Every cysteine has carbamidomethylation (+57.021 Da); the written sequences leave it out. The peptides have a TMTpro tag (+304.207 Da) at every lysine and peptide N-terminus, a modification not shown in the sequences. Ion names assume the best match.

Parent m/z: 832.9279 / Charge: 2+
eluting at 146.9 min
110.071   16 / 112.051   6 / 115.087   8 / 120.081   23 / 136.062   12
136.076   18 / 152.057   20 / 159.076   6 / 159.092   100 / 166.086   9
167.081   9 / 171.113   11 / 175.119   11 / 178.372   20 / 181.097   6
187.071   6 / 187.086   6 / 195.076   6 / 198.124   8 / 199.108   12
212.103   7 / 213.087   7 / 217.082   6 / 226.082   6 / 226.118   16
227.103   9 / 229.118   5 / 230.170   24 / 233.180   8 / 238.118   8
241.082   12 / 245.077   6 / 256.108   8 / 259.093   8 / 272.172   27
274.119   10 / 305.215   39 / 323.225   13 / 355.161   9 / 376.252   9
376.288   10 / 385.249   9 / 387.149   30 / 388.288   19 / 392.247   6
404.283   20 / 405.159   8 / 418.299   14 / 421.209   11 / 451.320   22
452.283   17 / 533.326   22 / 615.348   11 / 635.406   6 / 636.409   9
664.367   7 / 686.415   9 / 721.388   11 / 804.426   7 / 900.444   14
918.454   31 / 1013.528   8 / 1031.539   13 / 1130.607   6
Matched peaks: 166.09: y1; 421.21: y4; 452.28: b1; 615.35: b2; 918.45: b5; 1031.54: b6; 1130.61: b7; 900.44: b5-H2O; 1013.53: b6-H2O; 120.08: imm(F); 136.08: imm(Y); 305.22: cleaved tag
Match: FYTDSIVNPTGF
ID confidence: 0.99
Mods: only the fixed ones; Formula: C72[13C]7H114N14[15N]2O23; Monoisotopic mass: 1663.8418 Da; Precursor error: -0.3 ppm; Explained intensity: 23%; Source protein: Pancreatic triacylglycerol lipase (Pnlip, Q6P8U6); Position in protein: 286-297; Neutral mass: 1663.841 Da

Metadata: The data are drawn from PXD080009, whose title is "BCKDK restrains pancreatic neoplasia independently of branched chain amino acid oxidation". Material from Mus musculus was analysed. Recorded for this sample: material: pancreas tissue; extract: phosphopeptide enrichment (Fe-NTA). enzyme=trypsin. Fragmentation by HCD; spectra measured on Orbitrap Fusion Lumos.